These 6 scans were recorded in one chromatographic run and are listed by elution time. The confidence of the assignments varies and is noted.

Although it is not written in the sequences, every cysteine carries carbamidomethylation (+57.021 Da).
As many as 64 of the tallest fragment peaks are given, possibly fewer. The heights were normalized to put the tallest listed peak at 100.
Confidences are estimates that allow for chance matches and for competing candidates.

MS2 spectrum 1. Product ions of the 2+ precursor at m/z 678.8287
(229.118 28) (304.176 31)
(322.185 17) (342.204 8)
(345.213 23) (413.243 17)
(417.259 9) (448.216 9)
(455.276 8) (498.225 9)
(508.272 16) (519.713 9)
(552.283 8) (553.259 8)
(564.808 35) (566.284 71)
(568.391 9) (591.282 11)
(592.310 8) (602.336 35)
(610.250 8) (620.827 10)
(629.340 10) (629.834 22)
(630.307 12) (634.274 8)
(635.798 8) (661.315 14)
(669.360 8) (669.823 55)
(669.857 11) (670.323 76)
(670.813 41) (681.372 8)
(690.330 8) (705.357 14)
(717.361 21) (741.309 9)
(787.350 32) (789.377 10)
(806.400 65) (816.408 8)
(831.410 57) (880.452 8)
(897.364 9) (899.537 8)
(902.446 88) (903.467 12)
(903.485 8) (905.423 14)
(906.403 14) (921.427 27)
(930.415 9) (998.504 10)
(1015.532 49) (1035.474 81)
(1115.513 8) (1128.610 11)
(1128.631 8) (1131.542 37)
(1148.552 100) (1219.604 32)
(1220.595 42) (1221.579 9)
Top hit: HALNDTNESISR (prob. 70%); or HALNDTNESLSR (prob. 30%)
Labelled peaks, taking the likeliest candidate:
(229.118 28)(unknown) (304.176 31)(b3-H2O)
(322.185 17)(b3) (342.204 8)(unknown)
(345.213 23)(unknown) (413.243 17)(unknown)
(417.259 9)(unknown) (448.216 9)(unknown)
(455.276 8)(unknown) (498.225 9)(unknown)
(508.272 16)(unknown) (519.713 9)(unknown)
(552.283 8)(unknown) (553.259 8)(unknown)
(564.808 35)(unknown) (566.284 71)(unknown)
(568.391 9)(unknown) (591.282 11)(unknown)
(592.310 8)(unknown) (602.336 35)(unknown)
(610.250 8)(unknown) (620.827 10)(unknown)
(629.340 10)(unknown) (629.834 22)(unknown)
(630.307 12)(unknown) (634.274 8)(unknown)
(635.798 8)(unknown) (661.315 14)(unknown)
(669.360 8)(unknown) (669.823 55)(precursor-H2O++)
(669.857 11)(unknown) (670.323 76)(precursor-NH3++)
(670.813 41)(unknown) (681.372 8)(unknown)
(690.330 8)(unknown) (705.357 14)(y6)
(717.361 21)(unknown) (741.309 9)(unknown)
(787.350 32)(unknown) (789.377 10)(y7-NH3)
(806.400 65)(y7) (816.408 8)(unknown)
(831.410 57)(unknown) (880.452 8)(unknown)
(897.364 9)(unknown) (899.537 8)(unknown)
(902.446 88)(unknown) (903.467 12)(unknown)
(903.485 8)(unknown) (905.423 14)(unknown)
(906.403 14)(unknown) (921.427 27)(y8)
(930.415 9)(unknown) (998.504 10)(unknown)
(1015.532 49)(unknown) (1035.474 81)(y9)
(1115.513 8)(unknown) (1128.610 11)(unknown)
(1128.631 8)(unknown) (1131.542 37)(y10-NH3)
(1148.552 100)(y10) (1219.604 32)(y11)
(1220.595 42)(unknown) (1221.579 9)(unknown)

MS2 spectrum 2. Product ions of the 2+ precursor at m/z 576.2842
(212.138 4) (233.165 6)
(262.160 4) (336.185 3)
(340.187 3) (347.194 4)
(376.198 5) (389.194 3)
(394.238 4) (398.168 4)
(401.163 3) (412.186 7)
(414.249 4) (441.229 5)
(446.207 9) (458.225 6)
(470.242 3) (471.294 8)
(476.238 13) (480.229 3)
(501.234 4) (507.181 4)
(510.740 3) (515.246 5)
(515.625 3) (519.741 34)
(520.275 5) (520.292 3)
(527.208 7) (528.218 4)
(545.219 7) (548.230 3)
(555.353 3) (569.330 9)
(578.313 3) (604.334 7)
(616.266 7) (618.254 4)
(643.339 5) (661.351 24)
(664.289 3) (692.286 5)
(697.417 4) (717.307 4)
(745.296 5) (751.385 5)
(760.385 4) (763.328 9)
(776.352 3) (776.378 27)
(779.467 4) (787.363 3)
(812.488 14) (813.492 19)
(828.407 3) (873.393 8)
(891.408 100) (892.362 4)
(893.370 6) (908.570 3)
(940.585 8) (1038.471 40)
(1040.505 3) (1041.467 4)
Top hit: LFDDGKEAEK (prob. 99%)
Cleavages seen: 7 of 9 | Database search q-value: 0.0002
Labelled peaks:
(212.138 4)(unknown) (233.165 6)(a2)
(262.160 4)(unknown) (336.185 3)(unknown)
(340.187 3)(unknown) (347.194 4)(y3)
(376.198 5)(unknown) (389.194 3)(unknown)
(394.238 4)(unknown) (398.168 4)(unknown)
(401.163 3)(unknown) (412.186 7)(unknown)
(414.249 4)(unknown) (441.229 5)(unknown)
(446.207 9)(y8++) (458.225 6)(y4-H2O)
(470.242 3)(unknown) (471.294 8)(unknown)
(476.238 13)(y4) (480.229 3)(unknown)
(501.234 4)(unknown) (507.181 4)(unknown)
(510.740 3)(y9-H2O++) (515.246 5)(unknown)
(515.625 3)(unknown) (519.741 34)(y9++)
(520.275 5)(unknown) (520.292 3)(unknown)
(527.208 7)(unknown) (528.218 4)(unknown)
(545.219 7)(unknown) (548.230 3)(b5)
(555.353 3)(unknown) (569.330 9)(unknown)
(578.313 3)(unknown) (604.334 7)(y5)
(616.266 7)(unknown) (618.254 4)(unknown)
(643.339 5)(y6-H2O) (661.351 24)(y6)
(664.289 3)(unknown) (692.286 5)(unknown)
(697.417 4)(unknown) (717.307 4)(unknown)
(745.296 5)(unknown) (751.385 5)(unknown)
(760.385 4)(unknown) (763.328 9)(unknown)
(776.352 3)(unknown) (776.378 27)(y7)
(779.467 4)(unknown) (787.363 3)(b7-H2O)
(812.488 14)(unknown) (813.492 19)(unknown)
(828.407 3)(unknown) (873.393 8)(y8-H2O)
(891.408 100)(y8) (892.362 4)(unknown)
(893.370 6)(unknown) (908.570 3)(unknown)
(940.585 8)(unknown) (1038.471 40)(y9)
(1040.505 3)(unknown) (1041.467 4)(unknown)

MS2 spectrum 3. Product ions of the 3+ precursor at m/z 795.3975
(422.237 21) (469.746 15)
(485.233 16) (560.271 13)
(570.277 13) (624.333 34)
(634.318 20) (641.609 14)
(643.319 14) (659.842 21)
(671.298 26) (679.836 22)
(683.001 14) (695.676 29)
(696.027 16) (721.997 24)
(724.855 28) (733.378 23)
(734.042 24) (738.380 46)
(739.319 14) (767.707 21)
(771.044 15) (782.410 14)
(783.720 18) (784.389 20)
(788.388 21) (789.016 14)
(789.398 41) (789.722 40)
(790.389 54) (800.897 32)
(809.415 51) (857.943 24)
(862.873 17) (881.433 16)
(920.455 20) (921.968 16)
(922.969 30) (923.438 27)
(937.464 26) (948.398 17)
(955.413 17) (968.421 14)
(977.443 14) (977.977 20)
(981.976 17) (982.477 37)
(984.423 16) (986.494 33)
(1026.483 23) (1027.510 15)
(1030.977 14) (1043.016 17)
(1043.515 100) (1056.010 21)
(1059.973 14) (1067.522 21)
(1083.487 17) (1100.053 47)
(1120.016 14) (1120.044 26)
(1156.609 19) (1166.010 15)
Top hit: GEINQEIKDKYEQANTTFQK (prob. 99%)
Cleavages seen: 12 of 19 | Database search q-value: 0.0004
Labelled peaks:
(422.237 21)(y3) (469.746 15)(unknown)
(485.233 16)(internal EINQ) (560.271 13)(unknown)
(570.277 13)(unknown) (624.333 34)(y5)
(634.318 20)(unknown) (641.609 14)(unknown)
(643.319 14)(unknown) (659.842 21)(b11++)
(671.298 26)(b6) (679.836 22)(unknown)
(683.001 14)(unknown) (695.676 29)(y17+++)
(696.027 16)(unknown) (721.997 24)(unknown)
(724.855 28)(unknown) (733.378 23)(y18+++)
(734.042 24)(unknown) (738.380 46)(y6)
(739.319 14)(unknown) (767.707 21)(unknown)
(771.044 15)(unknown) (782.410 14)(unknown)
(783.720 18)(unknown) (784.389 20)(b7)
(788.388 21)(b13++) (789.016 14)(unknown)
(789.398 41)(precursor-H2O+++) (789.722 40)(precursor-NH3+++)
(790.389 54)(unknown) (800.897 32)(y13++)
(809.415 51)(y7) (857.943 24)(unknown)
(862.873 17)(unknown) (881.433 16)(unknown)
(920.455 20)(y8-NH3) (921.968 16)(y15++)
(922.969 30)(unknown) (923.438 27)(unknown)
(937.464 26)(y8) (948.398 17)(unknown)
(955.413 17)(unknown) (968.421 14)(unknown)
(977.443 14)(unknown) (977.977 20)(unknown)
(981.976 17)(b17++) (982.477 37)(b17++ isotope)
(984.423 16)(unknown) (986.494 33)(unknown)
(1026.483 23)(unknown) (1027.510 15)(b9)
(1030.977 14)(unknown) (1043.016 17)(y17++)
(1043.515 100)(unknown) (1056.010 21)(unknown)
(1059.973 14)(unknown) (1067.522 21)(unknown)
(1083.487 17)(unknown) (1100.053 47)(unknown)
(1120.016 14)(unknown) (1120.044 26)(unknown)
(1156.609 19)(unknown) (1166.010 15)(unknown)

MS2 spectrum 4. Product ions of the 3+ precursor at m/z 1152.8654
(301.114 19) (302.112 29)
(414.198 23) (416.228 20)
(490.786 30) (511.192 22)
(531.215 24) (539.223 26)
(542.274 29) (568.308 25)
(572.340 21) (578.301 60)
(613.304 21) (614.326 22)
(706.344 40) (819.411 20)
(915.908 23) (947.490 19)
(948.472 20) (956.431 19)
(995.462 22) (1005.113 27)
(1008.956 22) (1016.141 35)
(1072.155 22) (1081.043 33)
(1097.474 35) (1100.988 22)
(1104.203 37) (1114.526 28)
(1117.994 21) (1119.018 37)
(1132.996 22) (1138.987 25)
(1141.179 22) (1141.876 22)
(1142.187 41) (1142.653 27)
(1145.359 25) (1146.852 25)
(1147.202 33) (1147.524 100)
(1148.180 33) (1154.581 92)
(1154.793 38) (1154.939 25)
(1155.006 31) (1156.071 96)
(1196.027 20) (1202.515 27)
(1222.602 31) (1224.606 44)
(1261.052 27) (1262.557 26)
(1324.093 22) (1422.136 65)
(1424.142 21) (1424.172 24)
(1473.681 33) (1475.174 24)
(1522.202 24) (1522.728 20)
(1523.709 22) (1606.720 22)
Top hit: DQGIVTPVKDQGQCGSCWAFSSTGALEGHHAR (prob. 90%)
Cleavages seen: 12 of 31 | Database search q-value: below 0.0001
Labelled peaks:
(301.114 19)(b3) (302.112 29)(unknown)
(414.198 23)(b4) (416.228 20)(unknown)
(490.786 30)(unknown) (511.192 22)(unknown)
(531.215 24)(unknown) (539.223 26)(unknown)
(542.274 29)(unknown) (568.308 25)(internal PVKDQ)
(572.340 21)(unknown) (578.301 60)(unknown)
(613.304 21)(unknown) (614.326 22)(b6)
(706.344 40)(y6) (819.411 20)(y7)
(915.908 23)(b17++) (947.490 19)(y9)
(948.472 20)(unknown) (956.431 19)(unknown)
(995.462 22)(unknown) (1005.113 27)(unknown)
(1008.956 22)(b18++) (1016.141 35)(unknown)
(1072.155 22)(unknown) (1081.043 33)(unknown)
(1097.474 35)(unknown) (1100.988 22)(y20-H2O++)
(1104.203 37)(unknown) (1114.526 28)(y31+++)
(1117.994 21)(b20++) (1119.018 37)(unknown)
(1132.996 22)(unknown) (1138.987 25)(unknown)
(1141.179 22)(unknown) (1141.876 22)(unknown)
(1142.187 41)(unknown) (1142.653 27)(unknown)
(1145.359 25)(unknown) (1146.852 25)(precursor-H2O+++)
(1147.202 33)(precursor-NH3+++) (1147.524 100)(unknown)
(1148.180 33)(unknown) (1154.581 92)(unknown)
(1154.793 38)(unknown) (1154.939 25)(unknown)
(1155.006 31)(unknown) (1156.071 96)(unknown)
(1196.027 20)(b22-H2O++) (1202.515 27)(y22++)
(1222.602 31)(y12) (1224.606 44)(unknown)
(1261.052 27)(unknown) (1262.557 26)(unknown)
(1324.093 22)(y24++) (1422.136 65)(y26++)
(1424.142 21)(unknown) (1424.172 24)(unknown)
(1473.681 33)(unknown) (1475.174 24)(unknown)
(1522.202 24)(y28++) (1522.728 20)(unknown)
(1523.709 22)(unknown) (1606.720 22)(unknown)

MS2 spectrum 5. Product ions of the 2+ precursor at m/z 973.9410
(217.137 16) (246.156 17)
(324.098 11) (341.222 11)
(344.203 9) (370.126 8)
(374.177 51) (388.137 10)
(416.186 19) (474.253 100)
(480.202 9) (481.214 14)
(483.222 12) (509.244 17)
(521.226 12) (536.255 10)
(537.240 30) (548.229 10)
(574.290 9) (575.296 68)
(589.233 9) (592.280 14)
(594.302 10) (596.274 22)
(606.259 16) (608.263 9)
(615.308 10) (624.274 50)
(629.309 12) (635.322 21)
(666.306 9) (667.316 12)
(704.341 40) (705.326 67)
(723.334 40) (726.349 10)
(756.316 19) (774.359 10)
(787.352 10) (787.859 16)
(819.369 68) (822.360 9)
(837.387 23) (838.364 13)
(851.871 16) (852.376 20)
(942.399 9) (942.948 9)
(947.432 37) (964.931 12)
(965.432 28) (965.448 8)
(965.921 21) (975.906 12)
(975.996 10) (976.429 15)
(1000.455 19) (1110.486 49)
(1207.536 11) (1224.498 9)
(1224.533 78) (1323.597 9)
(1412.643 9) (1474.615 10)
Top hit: MLEYSVNYQDETPMAR (prob. 99%)
Cleavages seen: 12 of 15 | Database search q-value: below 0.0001
Labelled peaks:
(217.137 16)(a2) (246.156 17)(y2)
(324.098 11)(unknown) (341.222 11)(unknown)
(344.203 9)(unknown) (370.126 8)(unknown)
(374.177 51)(b3) (388.137 10)(unknown)
(416.186 19)(unknown) (474.253 100)(y4)
(480.202 9)(unknown) (481.214 14)(unknown)
(483.222 12)(unknown) (509.244 17)(a4)
(521.226 12)(unknown) (536.255 10)(unknown)
(537.240 30)(b4) (548.229 10)(unknown)
(574.290 9)(unknown) (575.296 68)(y5)
(589.233 9)(unknown) (592.280 14)(unknown)
(594.302 10)(unknown) (596.274 22)(a5)
(606.259 16)(b5-H2O) (608.263 9)(unknown)
(615.308 10)(unknown) (624.274 50)(b5)
(629.309 12)(unknown) (635.322 21)(unknown)
(666.306 9)(unknown) (667.316 12)(unknown)
(704.341 40)(y6) (705.326 67)(b6-H2O)
(723.334 40)(b6) (726.349 10)(unknown)
(756.316 19)(unknown) (774.359 10)(unknown)
(787.352 10)(y13++) (787.859 16)(y13++ isotope)
(819.369 68)(y7) (822.360 9)(unknown)
(837.387 23)(b7) (838.364 13)(unknown)
(851.871 16)(y14++) (852.376 20)(y14++ isotope)
(942.399 9)(unknown) (942.948 9)(unknown)
(947.432 37)(y8) (964.931 12)(precursor-H2O++)
(965.432 28)(precursor-NH3++) (965.448 8)(unknown)
(965.921 21)(unknown) (975.906 12)(unknown)
(975.996 10)(unknown) (976.429 15)(unknown)
(1000.455 19)(b8) (1110.486 49)(y9)
(1207.536 11)(unknown) (1224.498 9)(unknown)
(1224.533 78)(y10) (1323.597 9)(y11)
(1412.643 9)(unknown) (1474.615 10)(unknown)

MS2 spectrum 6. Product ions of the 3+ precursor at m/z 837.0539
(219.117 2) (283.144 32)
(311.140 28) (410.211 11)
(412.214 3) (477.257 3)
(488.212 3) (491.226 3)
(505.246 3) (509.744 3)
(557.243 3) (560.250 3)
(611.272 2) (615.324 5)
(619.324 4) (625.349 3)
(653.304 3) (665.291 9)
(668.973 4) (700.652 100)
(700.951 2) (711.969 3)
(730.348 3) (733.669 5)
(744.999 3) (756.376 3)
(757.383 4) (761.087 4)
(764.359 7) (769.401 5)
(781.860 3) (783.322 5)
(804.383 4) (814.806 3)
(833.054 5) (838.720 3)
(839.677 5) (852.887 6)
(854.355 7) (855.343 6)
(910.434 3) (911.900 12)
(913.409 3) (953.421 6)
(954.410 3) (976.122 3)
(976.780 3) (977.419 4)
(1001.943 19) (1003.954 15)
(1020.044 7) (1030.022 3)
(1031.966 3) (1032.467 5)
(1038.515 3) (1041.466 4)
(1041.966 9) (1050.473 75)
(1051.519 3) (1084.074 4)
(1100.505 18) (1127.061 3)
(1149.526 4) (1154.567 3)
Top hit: FYVPPGDVDSDAVEDFHQNVMK (prob. 90%)
Cleavages seen: 6 of 21 | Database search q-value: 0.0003
Labelled peaks:
(219.117 2)(unknown) (283.144 32)(a2)
(311.140 28)(b2) (410.211 11)(b3)
(412.214 3)(unknown) (477.257 3)(unknown)
(488.212 3)(unknown) (491.226 3)(unknown)
(505.246 3)(unknown) (509.744 3)(y8++)
(557.243 3)(unknown) (560.250 3)(unknown)
(611.272 2)(unknown) (615.324 5)(unknown)
(619.324 4)(y5) (625.349 3)(unknown)
(653.304 3)(unknown) (665.291 9)(unknown)
(668.973 4)(unknown) (700.652 100)(y19+++)
(700.951 2)(unknown) (711.969 3)(unknown)
(730.348 3)(unknown) (733.669 5)(unknown)
(744.999 3)(unknown) (756.376 3)(unknown)
(757.383 4)(unknown) (761.087 4)(unknown)
(764.359 7)(unknown) (769.401 5)(unknown)
(781.860 3)(unknown) (783.322 5)(unknown)
(804.383 4)(unknown) (814.806 3)(unknown)
(833.054 5)(unknown) (838.720 3)(unknown)
(839.677 5)(unknown) (852.887 6)(unknown)
(854.355 7)(unknown) (855.343 6)(unknown)
(910.434 3)(unknown) (911.900 12)(unknown)
(913.409 3)(unknown) (953.421 6)(y17++)
(954.410 3)(unknown) (976.122 3)(unknown)
(976.780 3)(unknown) (977.419 4)(unknown)
(1001.943 19)(y18++) (1003.954 15)(unknown)
(1020.044 7)(unknown) (1030.022 3)(unknown)
(1031.966 3)(unknown) (1032.467 5)(unknown)
(1038.515 3)(unknown) (1041.466 4)(y19-H2O++)
(1041.966 9)(y19-NH3++) (1050.473 75)(y19++)
(1051.519 3)(unknown) (1084.074 4)(unknown)
(1100.505 18)(unknown) (1127.061 3)(unknown)
(1149.526 4)(unknown) (1154.567 3)(unknown)

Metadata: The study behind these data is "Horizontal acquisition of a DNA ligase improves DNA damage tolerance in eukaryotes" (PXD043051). Sample: Adineta vaga. Sample details: material: whole animal soluble protein extract. Enzyme used for proteolysis: trypsin. Analysis was carried out on timsTOF Pro.